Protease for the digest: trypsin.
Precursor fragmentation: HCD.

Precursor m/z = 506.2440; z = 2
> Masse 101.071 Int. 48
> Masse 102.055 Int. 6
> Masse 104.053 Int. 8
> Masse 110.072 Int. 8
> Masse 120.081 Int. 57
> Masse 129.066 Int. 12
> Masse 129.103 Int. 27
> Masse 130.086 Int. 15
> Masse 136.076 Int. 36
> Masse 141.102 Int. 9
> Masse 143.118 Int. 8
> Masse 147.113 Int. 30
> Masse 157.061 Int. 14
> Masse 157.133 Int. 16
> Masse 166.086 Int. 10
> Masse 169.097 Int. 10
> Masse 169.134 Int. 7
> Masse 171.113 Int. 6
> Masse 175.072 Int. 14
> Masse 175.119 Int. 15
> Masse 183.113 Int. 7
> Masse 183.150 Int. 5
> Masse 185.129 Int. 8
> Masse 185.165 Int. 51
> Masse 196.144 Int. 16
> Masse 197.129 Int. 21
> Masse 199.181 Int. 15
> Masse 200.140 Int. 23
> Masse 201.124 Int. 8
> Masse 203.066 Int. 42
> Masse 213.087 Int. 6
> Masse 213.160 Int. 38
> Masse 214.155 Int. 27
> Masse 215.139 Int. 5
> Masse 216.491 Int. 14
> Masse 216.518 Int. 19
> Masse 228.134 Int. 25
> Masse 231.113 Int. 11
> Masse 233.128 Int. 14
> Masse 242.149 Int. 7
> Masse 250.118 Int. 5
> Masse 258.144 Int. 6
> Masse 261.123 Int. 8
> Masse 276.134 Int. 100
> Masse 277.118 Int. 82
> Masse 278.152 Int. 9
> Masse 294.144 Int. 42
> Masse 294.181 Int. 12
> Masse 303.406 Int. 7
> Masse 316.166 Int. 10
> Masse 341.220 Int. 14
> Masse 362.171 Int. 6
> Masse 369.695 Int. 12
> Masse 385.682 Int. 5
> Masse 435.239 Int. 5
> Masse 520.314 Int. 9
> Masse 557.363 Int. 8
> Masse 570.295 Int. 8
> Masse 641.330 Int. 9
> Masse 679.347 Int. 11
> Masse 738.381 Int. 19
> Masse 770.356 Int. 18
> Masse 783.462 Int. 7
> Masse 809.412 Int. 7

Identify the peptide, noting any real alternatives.
* SDAPAFFEK - near certain

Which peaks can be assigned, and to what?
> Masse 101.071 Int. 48 unknown
> Masse 102.055 Int. 6 imm. E
> Masse 104.053 Int. 8 unknown
> Masse 110.072 Int. 8 unknown
> Masse 120.081 Int. 57 imm. F
> Masse 129.066 Int. 12 unknown
> Masse 129.103 Int. 27 y1-18
> Masse 130.086 Int. 15 y1-17
> Masse 136.076 Int. 36 unknown
> Masse 141.102 Int. 9 unknown
> Masse 143.118 Int. 8 unknown
> Masse 147.113 Int. 30 y1
> Masse 157.061 Int. 14 unknown
> Masse 157.133 Int. 16 unknown
> Masse 166.086 Int. 10 unknown
> Masse 169.097 Int. 10 unknown
> Masse 169.134 Int. 7 unknown
> Masse 171.113 Int. 6 unknown
> Masse 175.072 Int. 14 a2
> Masse 175.119 Int. 15 unknown
> Masse 183.113 Int. 7 unknown
> Masse 183.150 Int. 5 unknown
> Masse 185.129 Int. 8 unknown
> Masse 185.165 Int. 51 unknown
> Masse 196.144 Int. 16 unknown
> Masse 197.129 Int. 21 unknown
> Masse 199.181 Int. 15 unknown
> Masse 200.140 Int. 23 unknown
> Masse 201.124 Int. 8 unknown
> Masse 203.066 Int. 42 b2
> Masse 213.087 Int. 6 unknown
> Masse 213.160 Int. 38 unknown
> Masse 214.155 Int. 27 unknown
> Masse 215.139 Int. 5 unknown
> Masse 216.491 Int. 14 unknown
> Masse 216.518 Int. 19 unknown
> Masse 228.134 Int. 25 unknown
> Masse 231.113 Int. 11 unknown
> Masse 233.128 Int. 14 unknown
> Masse 242.149 Int. 7 unknown
> Masse 250.118 Int. 5 unknown
> Masse 258.144 Int. 6 y2-18
> Masse 261.123 Int. 8 unknown
> Masse 276.134 Int. 100 unknown
> Masse 277.118 Int. 82 unknown
> Masse 278.152 Int. 9 unknown
> Masse 294.144 Int. 42 unknown
> Masse 294.181 Int. 12 unknown
> Masse 303.406 Int. 7 unknown
> Masse 316.166 Int. 10 unknown
> Masse 341.220 Int. 14 unknown
> Masse 362.171 Int. 6 unknown
> Masse 369.695 Int. 12 y6^2
> Masse 385.682 Int. 5 unknown
> Masse 435.239 Int. 5 unknown
> Masse 520.314 Int. 9 unknown
> Masse 557.363 Int. 8 unknown
> Masse 570.295 Int. 8 y4
> Masse 641.330 Int. 9 y5
> Masse 679.347 Int. 11 unknown
> Masse 738.381 Int. 19 y6
> Masse 770.356 Int. 18 unknown
> Masse 783.462 Int. 7 unknown
> Masse 809.412 Int. 7 y7

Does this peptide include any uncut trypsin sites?
No site was missed.

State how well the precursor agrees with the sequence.
The m/z calculates to 506.2427, so the error is +2.5 ppm.

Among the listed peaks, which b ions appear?
b2.